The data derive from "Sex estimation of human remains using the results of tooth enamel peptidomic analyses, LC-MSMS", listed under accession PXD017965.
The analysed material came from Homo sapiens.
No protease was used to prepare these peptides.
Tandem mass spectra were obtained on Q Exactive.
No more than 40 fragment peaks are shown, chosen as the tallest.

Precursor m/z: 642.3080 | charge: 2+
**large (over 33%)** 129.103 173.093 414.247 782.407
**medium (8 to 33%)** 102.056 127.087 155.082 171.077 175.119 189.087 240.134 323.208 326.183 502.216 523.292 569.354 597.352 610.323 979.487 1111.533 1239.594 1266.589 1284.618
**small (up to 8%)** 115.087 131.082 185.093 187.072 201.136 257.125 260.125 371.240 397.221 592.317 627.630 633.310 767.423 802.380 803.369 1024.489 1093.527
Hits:
1) KEEDPPKAESPG 0.90
Mods: none; Formula: C54H86N14O22; Precursor error: -2.1 ppm; Intensity explained: 39%; Protein: Enamelin (ENAM, Q9NRM1); Taxon: Homo sapiens; Residues the ladder does not order: K1-D4, P5-E9, P11-G12
Identified fragments: y2 = 173.093, y3 = 260.125, y8 = 782.407, b4 = 502.216, b9 = 1024.489, b10 = 1111.533, y2-H2O = 155.082, b2-H2O = 240.134, b10-H2O = 1093.527, precursor-H2O 2+ = 633.310, int. PPK = 323.208, int. PPKAE = 523.292, int. PPKAES = 610.323, immonium E = 102.056